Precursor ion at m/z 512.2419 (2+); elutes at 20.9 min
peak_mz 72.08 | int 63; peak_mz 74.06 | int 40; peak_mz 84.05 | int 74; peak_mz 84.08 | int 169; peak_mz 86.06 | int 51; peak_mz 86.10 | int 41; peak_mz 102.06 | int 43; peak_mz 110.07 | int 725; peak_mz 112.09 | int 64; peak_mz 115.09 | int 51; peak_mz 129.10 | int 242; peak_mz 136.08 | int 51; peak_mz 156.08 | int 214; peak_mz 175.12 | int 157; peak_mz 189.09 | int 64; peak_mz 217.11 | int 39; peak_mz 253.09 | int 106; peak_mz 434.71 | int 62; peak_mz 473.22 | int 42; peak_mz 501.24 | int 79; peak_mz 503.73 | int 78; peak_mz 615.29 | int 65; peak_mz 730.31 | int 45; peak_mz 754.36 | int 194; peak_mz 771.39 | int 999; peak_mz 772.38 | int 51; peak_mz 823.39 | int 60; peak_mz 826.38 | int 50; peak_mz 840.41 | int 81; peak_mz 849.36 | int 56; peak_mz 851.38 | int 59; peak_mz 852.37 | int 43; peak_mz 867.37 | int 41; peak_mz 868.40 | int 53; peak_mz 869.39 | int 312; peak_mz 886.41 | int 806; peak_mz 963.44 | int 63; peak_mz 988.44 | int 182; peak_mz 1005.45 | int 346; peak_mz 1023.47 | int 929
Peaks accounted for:
- 175.12: y1 +R
- 501.24: y3 +YY
- 771.39: y6 +GGR
- 886.41: y7 +D
- 253.09: b2 +HD
- 849.36: b7
- 754.36: y6-NH3
- 868.40: y7-H2O
- 869.39: y7-NH3
- 434.71: y7-H2O 2+
- 503.73: prec-NH3 2+
- 1023.47: prec
- 110.07: H immonium
- 112.09: R-NH3 immonium
- 136.08: Y immonium
Sequences that fit: {"HDGGRYYR": "very likely"}
Mass error: +1.0 ppm
Share of listed intensity explained: 68%
Bond coverage: 4 of 7
Protein: Collagen alpha-1(I) chain (COL1A1, P02452)
Position in protein: 1210-1217
Neutral mass: 1022.469 Da

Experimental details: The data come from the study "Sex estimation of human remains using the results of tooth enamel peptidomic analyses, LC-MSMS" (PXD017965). Species: Homo sapiens. Experimental condition: material: tooth enamel (archaeological remains). Digestion: none; peptides measured without protease treatment. Acquisition instrument: Q Exactive.